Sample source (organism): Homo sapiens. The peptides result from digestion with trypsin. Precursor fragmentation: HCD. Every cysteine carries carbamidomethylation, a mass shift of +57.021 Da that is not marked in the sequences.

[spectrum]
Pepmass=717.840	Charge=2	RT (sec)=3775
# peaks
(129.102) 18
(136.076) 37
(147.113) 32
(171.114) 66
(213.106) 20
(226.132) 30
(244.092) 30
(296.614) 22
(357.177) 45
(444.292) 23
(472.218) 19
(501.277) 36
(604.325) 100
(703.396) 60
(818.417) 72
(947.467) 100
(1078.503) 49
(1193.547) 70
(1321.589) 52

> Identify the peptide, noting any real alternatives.
LGADMEDVCGRLV (confidence 99%)

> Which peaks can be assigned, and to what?
171.114 = b2; 244.092 = internal GAD; 357.177 = b4; 444.292 = y4; 604.325 = y5; 703.396 = y6; 818.417 = y7; 947.467 = y8; 1078.503 = y9; 1193.547 = y10; 1321.589 = y12